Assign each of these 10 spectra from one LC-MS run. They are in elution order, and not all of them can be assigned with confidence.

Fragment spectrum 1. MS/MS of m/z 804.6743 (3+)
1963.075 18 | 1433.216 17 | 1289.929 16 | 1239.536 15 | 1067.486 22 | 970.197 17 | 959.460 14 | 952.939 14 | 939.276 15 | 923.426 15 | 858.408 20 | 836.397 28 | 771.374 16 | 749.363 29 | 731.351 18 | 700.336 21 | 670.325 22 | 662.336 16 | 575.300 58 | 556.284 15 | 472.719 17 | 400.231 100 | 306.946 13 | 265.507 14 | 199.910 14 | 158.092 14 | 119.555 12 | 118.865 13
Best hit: [TMT6plex]-SSGNSSSSGSGSGSTSAGSSS[Phospho]PGAR
Estimated confidence: 85%
Next best: [TMT6plex]-SSGNSSSSGSGSGSTSAGSS[Phospho]SPGAR (confidence 10%)
Share of listed intensity explained: 64%
Protein's organism: Homo sapiens
Measured neutral mass: 2411.001 Da
Stretches of unproven order: S1-N4, G9-S10, G11-S21, P22-R25
Peaks accounted for, assuming the first: 158.092 y1-NH3; 400.231 y4; 556.284 y6-H3PO4; 575.300 b4; 662.336 b5; 700.336 y8-H3PO4; 731.351 b6-H2O; 749.363 b6; 771.374 y9-H3PO4; 836.397 b7; 858.408 y10-H3PO4; 923.426 b8; 959.460 y11-H3PO4; 1067.486 b10

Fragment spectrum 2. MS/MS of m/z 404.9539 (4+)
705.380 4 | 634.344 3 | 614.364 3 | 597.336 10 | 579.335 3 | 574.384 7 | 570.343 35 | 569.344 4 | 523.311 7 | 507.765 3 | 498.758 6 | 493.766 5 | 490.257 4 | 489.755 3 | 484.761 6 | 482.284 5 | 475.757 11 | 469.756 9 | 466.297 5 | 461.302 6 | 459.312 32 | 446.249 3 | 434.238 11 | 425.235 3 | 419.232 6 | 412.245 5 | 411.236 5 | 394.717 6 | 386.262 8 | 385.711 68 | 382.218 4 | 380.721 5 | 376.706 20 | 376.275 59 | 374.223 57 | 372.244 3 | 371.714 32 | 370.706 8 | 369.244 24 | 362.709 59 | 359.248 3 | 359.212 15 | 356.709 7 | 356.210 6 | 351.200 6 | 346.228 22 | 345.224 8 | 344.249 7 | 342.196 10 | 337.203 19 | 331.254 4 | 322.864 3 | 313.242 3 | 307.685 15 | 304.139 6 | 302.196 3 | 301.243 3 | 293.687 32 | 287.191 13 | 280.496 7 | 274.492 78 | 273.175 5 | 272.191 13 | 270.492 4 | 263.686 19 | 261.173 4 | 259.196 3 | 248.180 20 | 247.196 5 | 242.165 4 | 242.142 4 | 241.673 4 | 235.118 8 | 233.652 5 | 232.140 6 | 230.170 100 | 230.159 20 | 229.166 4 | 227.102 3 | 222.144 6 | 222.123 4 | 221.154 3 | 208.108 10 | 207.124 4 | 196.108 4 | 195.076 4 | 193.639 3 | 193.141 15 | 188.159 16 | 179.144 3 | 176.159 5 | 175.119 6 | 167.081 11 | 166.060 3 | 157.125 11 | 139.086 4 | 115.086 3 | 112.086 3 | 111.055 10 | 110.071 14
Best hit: [TMT6plex]-RPMSS[Phospho]PEM[Oxidation]K[TMT6plex]
Estimated confidence: 60%
Next best: [TMT6plex]-RPMS[Phospho]SPEM[Oxidation]K[TMT6plex] (confidence 35%)
Protein's organism: Homo sapiens
Measured neutral mass: 1615.786 Da
Peaks accounted for, assuming the first: 112.086 immonium R-NH3; 193.639 b1++; 230.170 intact tag; 233.652 b2-NH3++; 242.165 b2++; 307.685 b3++; 342.196 b4-H2O++; 351.200 b4++; 359.248 y1-NH3; 376.275 y1; 385.711 b5-H3PO4++; 434.238 b6-H3PO4++; 459.312 y2-CH4SO; 466.297 b2-NH3; 498.758 b7-H3PO4++; 523.311 y2; 597.336 b3-NH3; 614.364 b3; 634.344 y3-H2O

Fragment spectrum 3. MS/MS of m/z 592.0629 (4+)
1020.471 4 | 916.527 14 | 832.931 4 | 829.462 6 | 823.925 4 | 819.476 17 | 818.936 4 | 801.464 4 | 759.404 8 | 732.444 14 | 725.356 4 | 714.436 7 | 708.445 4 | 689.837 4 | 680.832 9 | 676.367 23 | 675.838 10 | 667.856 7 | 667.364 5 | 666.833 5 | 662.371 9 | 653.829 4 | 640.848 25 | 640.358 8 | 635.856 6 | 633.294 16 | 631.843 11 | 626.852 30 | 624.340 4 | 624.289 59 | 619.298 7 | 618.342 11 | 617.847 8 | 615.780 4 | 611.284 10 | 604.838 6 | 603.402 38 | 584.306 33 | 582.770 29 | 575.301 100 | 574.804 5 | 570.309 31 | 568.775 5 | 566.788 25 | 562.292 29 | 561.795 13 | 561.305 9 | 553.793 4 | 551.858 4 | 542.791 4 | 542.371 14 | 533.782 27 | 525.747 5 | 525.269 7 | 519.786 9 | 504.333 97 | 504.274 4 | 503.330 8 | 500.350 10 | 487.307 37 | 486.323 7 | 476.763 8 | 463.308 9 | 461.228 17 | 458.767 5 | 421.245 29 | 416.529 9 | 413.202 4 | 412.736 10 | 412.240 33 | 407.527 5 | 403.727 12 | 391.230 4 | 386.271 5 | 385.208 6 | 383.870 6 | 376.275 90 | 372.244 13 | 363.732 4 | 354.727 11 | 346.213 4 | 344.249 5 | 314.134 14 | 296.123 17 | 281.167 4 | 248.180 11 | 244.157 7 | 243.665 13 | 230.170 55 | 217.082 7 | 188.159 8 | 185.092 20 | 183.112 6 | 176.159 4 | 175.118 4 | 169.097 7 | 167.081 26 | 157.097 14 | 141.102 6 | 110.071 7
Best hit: [TMT6plex]-RRPS[Phospho]DENTIAPSEVQK[TMT6plex]
Estimated confidence: 99%
Next best: none close
Share of listed intensity explained: 58%
Protein's organism: Homo sapiens
Measured neutral mass: 2364.222 Da
Stretches of unproven order: P3-D5
Peaks accounted for: 141.102 int AP-CO; 157.097 int PS-CO; 167.081 int PS-H2O; 169.097 int AP; 185.092 int PS; 217.082 int SE; 230.170 intact tag; 244.157 y2-NH3++; 296.123 int PSE-H2O; 314.134 int PSE; 354.727 b4-H3PO4++; 376.275 y1; 386.271 b1; 412.240 b5-H3PO4++; 413.202 int PSEV; 458.767 y6++; 461.228 b5++; 476.763 b6-H3PO4++; 486.323 y2-H2O; 487.307 y2-NH3; 504.333 y2; 525.747 b6++; 533.782 b7-H3PO4++; 542.371 b2; 582.770 b7++; 584.306 b8-H3PO4++; 603.402 y3; 624.289 b8-H2O++; 633.294 b8++; 640.848 b9-H3PO4++; 676.367 b10-H3PO4++; 680.832 b9-H2O++; 689.837 b9++; 708.445 b4-H3PO4; 714.436 y4-H2O; 725.356 b10++; 732.444 y4; 801.464 y5-H2O; 819.476 y5; 832.931 b13-H3PO4++; 916.527 y6

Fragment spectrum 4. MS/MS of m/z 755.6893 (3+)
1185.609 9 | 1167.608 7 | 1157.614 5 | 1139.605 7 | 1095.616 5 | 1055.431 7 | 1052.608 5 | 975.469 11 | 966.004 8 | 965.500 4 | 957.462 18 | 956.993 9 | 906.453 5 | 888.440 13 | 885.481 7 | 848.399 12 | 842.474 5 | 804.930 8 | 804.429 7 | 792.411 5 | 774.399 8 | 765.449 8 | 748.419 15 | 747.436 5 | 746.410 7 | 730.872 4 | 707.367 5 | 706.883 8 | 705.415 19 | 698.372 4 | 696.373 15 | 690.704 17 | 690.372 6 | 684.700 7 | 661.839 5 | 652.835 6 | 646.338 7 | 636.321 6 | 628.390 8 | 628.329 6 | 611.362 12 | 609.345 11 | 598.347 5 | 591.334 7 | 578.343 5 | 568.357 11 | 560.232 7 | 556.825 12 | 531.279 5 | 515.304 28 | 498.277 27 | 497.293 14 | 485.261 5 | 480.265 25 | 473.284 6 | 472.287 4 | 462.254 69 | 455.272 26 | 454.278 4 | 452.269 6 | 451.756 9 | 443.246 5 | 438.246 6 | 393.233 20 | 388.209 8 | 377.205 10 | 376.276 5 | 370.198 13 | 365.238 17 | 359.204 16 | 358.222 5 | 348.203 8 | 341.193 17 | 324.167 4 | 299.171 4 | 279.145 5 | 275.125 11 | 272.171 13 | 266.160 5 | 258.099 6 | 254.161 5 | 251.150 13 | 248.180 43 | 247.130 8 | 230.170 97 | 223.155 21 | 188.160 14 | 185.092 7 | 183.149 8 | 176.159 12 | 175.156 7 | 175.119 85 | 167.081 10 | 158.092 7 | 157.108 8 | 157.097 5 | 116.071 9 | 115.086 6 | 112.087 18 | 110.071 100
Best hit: [TMT6plex]-YS[Phospho]PSQNS[Phospho]PIHHIPSRR
Estimated confidence: 90%
Next best: [TMT6plex]-YSPS[Phospho]QNS[Phospho]PIHHIPSRR (confidence 5%)
Share of listed intensity explained: 54%
Protein's organism: Homo sapiens
Measured neutral mass: 2264.046 Da
Stretches of unproven order: P3-S7, P8-I9, P13-R15
Peaks accounted for, assuming the first: 110.071 immonium H; 112.087 immonium R-NH3; 157.108 y1-H2O; 158.092 y1-NH3; 175.119 y1; 230.170 intact tag; 341.193 int PSR; 348.203 int PIH; 365.238 a1; 388.209 int IHH; 393.233 b1; 443.246 y7-NH3++; 451.756 y7++; 454.278 int IPSR; 462.254 b2-H3PO4; 485.261 int PIHH; 497.293 y4-H2O; 498.277 y4-NH3; 515.304 y4; 556.825 y9++; 560.232 b2; 591.334 y10-H3PO4++; 598.347 int PIHHI; 611.362 y5-NH3; 628.390 y5; 646.338 b4-H3PO4; 747.436 y6-H2O; 748.419 y6-NH3; 765.449 y6; 774.399 b5-H3PO4; 804.429 y14-H3PO4++; 804.930 y14-H3PO4++ isotope; 885.481 y7-NH3; 888.440 b6-H3PO4; 1055.431 b7-H3PO4; 1095.616 y9-NH3

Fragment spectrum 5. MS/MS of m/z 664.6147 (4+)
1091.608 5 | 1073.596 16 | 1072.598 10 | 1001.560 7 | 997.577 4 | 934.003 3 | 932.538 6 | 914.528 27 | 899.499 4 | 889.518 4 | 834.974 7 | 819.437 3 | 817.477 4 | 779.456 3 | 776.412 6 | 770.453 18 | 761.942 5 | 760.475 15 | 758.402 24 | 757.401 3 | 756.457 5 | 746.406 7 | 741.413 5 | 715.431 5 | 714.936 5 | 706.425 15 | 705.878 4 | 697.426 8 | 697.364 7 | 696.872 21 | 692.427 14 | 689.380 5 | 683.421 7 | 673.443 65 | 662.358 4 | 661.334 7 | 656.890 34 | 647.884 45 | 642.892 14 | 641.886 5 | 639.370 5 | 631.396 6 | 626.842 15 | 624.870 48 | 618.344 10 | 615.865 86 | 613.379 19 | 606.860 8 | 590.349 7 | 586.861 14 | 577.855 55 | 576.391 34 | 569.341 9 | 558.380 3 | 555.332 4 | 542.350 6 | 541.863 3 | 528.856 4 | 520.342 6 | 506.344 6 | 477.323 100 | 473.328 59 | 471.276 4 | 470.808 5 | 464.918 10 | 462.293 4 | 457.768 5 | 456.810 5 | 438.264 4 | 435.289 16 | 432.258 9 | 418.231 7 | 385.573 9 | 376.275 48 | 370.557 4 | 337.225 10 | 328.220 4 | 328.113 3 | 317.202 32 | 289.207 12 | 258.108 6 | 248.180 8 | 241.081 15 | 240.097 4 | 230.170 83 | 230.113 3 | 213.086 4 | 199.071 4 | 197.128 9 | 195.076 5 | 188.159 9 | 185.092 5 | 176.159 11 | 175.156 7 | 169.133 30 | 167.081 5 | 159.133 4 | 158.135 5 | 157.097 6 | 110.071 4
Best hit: [TMT6plex]-RK[TMT6plex]GS[Phospho]AVDASVQEESPVTK[TMT6plex]
Estimated confidence: 99%
Next best: none close
Share of listed intensity explained: 44%
Protein's organism: Homo sapiens
Measured neutral mass: 2654.430 Da
Stretches of unproven order: R1-D7, V10-Q11
Peaks accounted for: 230.170 intact tag; 328.220 y4-H2O++; 337.225 y4++; 376.275 y1; 418.231 b7+++; 435.289 b4-H3PO4++; 470.808 b5-H3PO4++; 477.323 y2; 520.342 b6-H3PO4++; 558.380 y3-H2O; 576.391 y3; 577.855 b7-H3PO4++; 613.379 b8-H3PO4++; 626.842 b7++; 656.890 b9-H3PO4++; 662.358 b8++; 673.443 y4; 696.872 b9-H2O++; 697.364 b9-NH3++; 705.878 b9++; 706.425 b10-H3PO4++; 746.406 b10-H2O++; 760.475 y5; 770.453 b11-H3PO4++; 819.437 b11++; 834.974 b12-H3PO4++; 889.518 y6; 899.499 b13-H3PO4++

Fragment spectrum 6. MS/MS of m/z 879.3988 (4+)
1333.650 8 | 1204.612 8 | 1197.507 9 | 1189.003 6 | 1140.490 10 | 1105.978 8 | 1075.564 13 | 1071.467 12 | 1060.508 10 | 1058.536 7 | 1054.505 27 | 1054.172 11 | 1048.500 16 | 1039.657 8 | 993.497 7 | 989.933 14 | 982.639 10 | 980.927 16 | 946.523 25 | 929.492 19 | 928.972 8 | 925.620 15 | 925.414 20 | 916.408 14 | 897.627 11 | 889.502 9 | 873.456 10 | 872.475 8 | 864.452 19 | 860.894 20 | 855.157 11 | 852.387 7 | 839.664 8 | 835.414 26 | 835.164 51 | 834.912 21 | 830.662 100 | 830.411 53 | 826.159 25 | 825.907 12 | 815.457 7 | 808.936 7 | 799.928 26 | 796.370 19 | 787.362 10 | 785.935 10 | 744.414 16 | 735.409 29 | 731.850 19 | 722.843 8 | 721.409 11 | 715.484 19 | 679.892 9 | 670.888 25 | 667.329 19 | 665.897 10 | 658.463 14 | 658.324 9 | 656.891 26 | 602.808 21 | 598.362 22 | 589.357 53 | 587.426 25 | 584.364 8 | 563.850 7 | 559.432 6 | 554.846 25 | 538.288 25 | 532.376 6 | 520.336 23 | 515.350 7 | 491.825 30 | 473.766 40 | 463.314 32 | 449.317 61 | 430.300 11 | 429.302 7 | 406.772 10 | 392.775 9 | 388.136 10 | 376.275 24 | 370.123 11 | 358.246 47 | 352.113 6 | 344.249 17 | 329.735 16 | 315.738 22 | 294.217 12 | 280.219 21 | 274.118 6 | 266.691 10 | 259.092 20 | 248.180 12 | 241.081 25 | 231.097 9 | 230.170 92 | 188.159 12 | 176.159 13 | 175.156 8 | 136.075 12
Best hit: [TMT6plex]-K[TMT6plex]AGPLGGS[Phospho]S[Phospho]YEEEEEEEEGGGGGERK[TMT6plex]
Estimated confidence: 80%
Next best: [TMT6plex]-K[TMT6plex]AGPLGGSS[Phospho]Y[Phospho]EEEEEEEEGGGGGERK[TMT6plex] (confidence 10%); [TMT6plex]-K[TMT6plex]AGPLGGS[Phospho]SY[Phospho]EEEEEEEEGGGGGERK[TMT6plex] (confidence 10%)
Protein's organism: Homo sapiens
Measured neutral mass: 3513.566 Da
Peaks accounted for, assuming the first: 136.075 immonium Y; 230.170 intact tag; 231.097 int EE-CO; 241.081 int EE-H2O; 259.092 int EE; 266.691 y2++; 294.217 b1++; 329.735 b2++; 358.246 b3++; 370.123 int EEE-H2O; 376.275 y1; 388.136 int EEE; 406.772 b4++; 463.314 b5++; 473.766 y8++; 491.825 b6++; 515.350 y2-NH3; 520.336 b7++; 532.376 y2; 538.288 y9++; 554.846 b8-H3PO4++; 559.432 a1; 587.426 b1; 602.808 y10++; 658.324 y11-H2O++; 658.463 b2; 667.329 y11++; 715.484 b3; 722.843 y12-H2O++; 731.850 y12++; 787.362 y13-H2O++; 796.370 y13++; 815.457 y6-NH3; 852.387 y14-NH3++; 860.894 y14++; 872.475 y7-NH3; 889.502 y7; 897.627 a5; 916.408 y15-H2O++; 925.414 y15++; 925.620 b5; 929.492 y8-NH3; 946.523 y8; 980.927 y16-H2O++; 982.639 b6; 989.933 y16++; 1039.657 b7; 1058.536 y9-NH3; 1071.467 y17++; 1075.564 y9; 1105.978 y18-H3PO4++; 1204.612 y10; 1333.650 y11

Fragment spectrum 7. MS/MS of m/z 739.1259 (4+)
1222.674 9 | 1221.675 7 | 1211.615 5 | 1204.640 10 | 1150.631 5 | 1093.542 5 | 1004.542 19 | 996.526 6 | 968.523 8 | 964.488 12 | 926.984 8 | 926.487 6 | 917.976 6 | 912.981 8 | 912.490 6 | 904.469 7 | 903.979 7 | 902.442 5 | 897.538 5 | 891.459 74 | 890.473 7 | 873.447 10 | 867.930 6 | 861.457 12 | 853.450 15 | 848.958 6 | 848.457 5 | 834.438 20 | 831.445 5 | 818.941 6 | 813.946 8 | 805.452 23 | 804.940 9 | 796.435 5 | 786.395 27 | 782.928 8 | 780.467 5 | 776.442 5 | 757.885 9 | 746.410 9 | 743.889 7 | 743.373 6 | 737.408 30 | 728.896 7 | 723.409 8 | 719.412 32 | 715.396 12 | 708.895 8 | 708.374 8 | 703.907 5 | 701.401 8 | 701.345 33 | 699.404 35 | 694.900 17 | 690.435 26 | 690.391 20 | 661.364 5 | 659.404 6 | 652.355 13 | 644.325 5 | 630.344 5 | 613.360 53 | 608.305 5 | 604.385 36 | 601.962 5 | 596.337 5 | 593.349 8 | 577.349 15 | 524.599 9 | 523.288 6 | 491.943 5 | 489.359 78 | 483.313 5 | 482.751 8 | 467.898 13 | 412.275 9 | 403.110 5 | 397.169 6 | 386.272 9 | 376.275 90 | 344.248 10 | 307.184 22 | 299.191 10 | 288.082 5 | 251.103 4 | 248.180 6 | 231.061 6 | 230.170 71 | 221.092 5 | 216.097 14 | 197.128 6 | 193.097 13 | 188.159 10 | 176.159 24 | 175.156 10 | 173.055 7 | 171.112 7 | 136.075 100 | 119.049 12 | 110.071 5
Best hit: [TMT6plex]-RGTS[Phospho]PRPPEGGLGYSQLGDDDLK[TMT6plex]
Estimated confidence: 95%
Next best: none close
Share of listed intensity explained: 62%
Measured neutral mass: 2952.474 Da
Stretches of unproven order: G2-R6, P7-E9, S15-Q16
Peaks accounted for: 136.075 immonium Y; 171.112 int GL; 173.055 int GD; 193.097 int GY-CO; 216.097 int SQ; 221.092 int GY; 230.170 intact tag; 231.061 int DD; 251.103 int YS; 288.082 int GDD; 307.184 b4-H3PO4++; 376.275 y1; 386.272 b1; 403.110 int GDDD; 467.898 b11+++; 482.751 b6++; 489.359 y2; 524.599 b13+++; 604.385 y3; 613.360 b4-H3PO4; 644.325 b9++; 652.355 b11-H3PO4++; 701.345 b11++; 701.401 y4-H2O; 708.895 b12-H3PO4++; 719.412 y4; 737.408 b13-H3PO4++; 757.885 b12++; 786.395 b13++; 818.941 b14-H3PO4++; 834.438 y5; 867.930 b14++; 873.447 y6-H2O; 891.459 y6; 902.442 b15-H2O++; 926.487 b16-H3PO4++; 926.984 b16-H3PO4++ isotope; 964.488 b6; 1004.542 y7

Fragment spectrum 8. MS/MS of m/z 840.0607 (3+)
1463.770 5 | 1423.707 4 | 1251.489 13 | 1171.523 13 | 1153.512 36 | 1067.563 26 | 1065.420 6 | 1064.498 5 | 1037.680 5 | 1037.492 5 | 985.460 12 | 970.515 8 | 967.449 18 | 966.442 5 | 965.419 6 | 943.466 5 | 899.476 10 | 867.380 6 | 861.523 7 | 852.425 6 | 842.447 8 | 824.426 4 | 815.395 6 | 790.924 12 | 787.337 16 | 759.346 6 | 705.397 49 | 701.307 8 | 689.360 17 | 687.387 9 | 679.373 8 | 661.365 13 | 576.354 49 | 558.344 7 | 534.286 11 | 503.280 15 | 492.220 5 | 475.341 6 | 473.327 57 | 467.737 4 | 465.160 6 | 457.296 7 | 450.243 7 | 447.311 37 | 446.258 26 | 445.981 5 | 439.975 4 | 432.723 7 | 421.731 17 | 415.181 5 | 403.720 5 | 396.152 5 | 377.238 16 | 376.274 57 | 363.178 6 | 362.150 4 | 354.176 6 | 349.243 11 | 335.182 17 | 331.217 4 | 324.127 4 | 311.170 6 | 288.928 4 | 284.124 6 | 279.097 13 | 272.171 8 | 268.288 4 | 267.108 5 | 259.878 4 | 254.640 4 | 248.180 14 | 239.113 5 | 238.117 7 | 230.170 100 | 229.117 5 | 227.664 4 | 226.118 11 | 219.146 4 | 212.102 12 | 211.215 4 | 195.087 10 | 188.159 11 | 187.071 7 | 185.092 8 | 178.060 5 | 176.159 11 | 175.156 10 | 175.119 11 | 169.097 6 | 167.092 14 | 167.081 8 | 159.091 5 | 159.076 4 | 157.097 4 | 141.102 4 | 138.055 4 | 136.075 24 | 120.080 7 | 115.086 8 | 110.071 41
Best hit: [TMT6plex]-FS[Phospho]GWYDADLSPAGHEEAK[TMT6plex]
Estimated confidence: 99%
Next best: none close
Share of listed intensity explained: 67%
Protein's organism: Homo sapiens
Measured neutral mass: 2517.160 Da
Stretches of unproven order: S2-W4, Y5-D6, A7-D8, L9-S10
Peaks accounted for: 110.071 immonium H; 120.080 immonium F; 136.075 immonium Y; 141.102 int PA-CO; 157.097 int SP-CO; 159.076 int DA-CO; 159.091 immonium W; 167.081 int SP-H2O; 167.092 int GH-CO; 169.097 int PA; 185.092 int SP; 187.071 int DA; 195.087 int GH; 226.118 int PAG; 229.117 int DL; 230.170 intact tag; 239.113 int HE-CO; 267.108 int HE; 279.097 int YD; 324.127 int GHE; 349.243 a1; 363.178 int PAGH; 376.274 y1; 377.238 b1; 396.152 int HEE; 415.181 int DADL; 421.731 y5++; 446.258 b2-H3PO4; 447.311 y2; 450.243 y6++; 465.160 int YDAD; 492.220 int PAGHE; 503.280 b3-H3PO4; 534.286 y8++; 558.344 y3-H2O; 576.354 y3; 687.387 y4-H2O; 689.360 b4-H3PO4; 705.397 y4; 759.346 a4; 787.337 b4; 842.447 y5; 852.425 b5-H3PO4; 899.476 y6; 967.449 b6-H3PO4; 970.515 y7; 1065.420 b6; 1067.563 y8; 1153.512 b8-H3PO4; 1251.489 b8

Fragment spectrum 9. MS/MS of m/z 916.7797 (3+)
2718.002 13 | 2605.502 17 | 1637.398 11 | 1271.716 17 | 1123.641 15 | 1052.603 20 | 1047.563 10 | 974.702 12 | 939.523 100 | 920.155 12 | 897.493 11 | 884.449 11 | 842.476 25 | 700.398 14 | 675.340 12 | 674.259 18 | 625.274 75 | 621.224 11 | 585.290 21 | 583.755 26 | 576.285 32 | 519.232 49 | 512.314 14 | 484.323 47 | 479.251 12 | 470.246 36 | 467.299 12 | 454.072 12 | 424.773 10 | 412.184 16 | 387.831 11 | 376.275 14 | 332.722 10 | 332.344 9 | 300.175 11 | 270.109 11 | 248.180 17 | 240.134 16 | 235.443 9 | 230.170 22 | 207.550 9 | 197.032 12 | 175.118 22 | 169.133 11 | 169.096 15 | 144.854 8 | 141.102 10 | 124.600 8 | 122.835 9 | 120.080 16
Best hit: [TMT6plex]-RGS[Phospho]SGS[Phospho]VDETLFALPAASEPVIR
Estimated confidence: 60%
Next best: [TMT6plex]-RGSS[Phospho]GS[Phospho]VDETLFALPAASEPVIR (confidence 35%)
Protein's organism: Homo sapiens
Measured neutral mass: 2747.317 Da
Peaks accounted for, assuming the first: 120.080 immonium F; 141.102 int PA-CO; 169.096 int PA; 175.118 y1; 230.170 intact tag; 240.134 int PAA; 300.175 b4-H3PO4++; 412.184 b6-H3PO4++; 467.299 y4-NH3; 484.323 y4; 512.314 b3-H3PO4; 519.232 b8-H3PO4++; 583.755 b9-H3PO4++; 674.259 b10-H2O++; 700.398 y6; 842.476 y8; 939.523 y9; 1052.603 y10; 1123.641 y11

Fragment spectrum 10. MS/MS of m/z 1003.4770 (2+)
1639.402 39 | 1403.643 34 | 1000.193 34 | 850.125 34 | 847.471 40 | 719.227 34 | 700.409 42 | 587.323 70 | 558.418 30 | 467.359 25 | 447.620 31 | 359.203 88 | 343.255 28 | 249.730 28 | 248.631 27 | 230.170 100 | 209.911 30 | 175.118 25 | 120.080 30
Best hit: [TMT6plex]-LEDIFQQEFST[Phospho]PSR
Estimated confidence: 75%
Next best: [TMT6plex]-LEDIFQQEFS[Phospho]TPSR (confidence 15%)
Protein's organism: Homo sapiens
Measured neutral mass: 2004.939 Da
Peaks accounted for, assuming the first: 120.080 immonium F; 175.118 y1; 230.170 intact tag; 343.255 b1; 359.203 y3; 587.323 b3; 700.409 b4; 847.471 b5

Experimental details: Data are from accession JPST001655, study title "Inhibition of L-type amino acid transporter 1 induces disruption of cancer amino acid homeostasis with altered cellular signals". The sample analysed here came from Homo sapiens. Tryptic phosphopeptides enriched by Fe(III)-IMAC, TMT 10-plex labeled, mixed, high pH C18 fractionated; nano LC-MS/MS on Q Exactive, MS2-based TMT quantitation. Conditions of this sample: material: biliary tract cancer cells; strain: KKU-213; time: 30 min; extract: Fe(III)-IMAC phosphopeptide enrichment. Digestion: trypsin. Spectra from Q Exactive.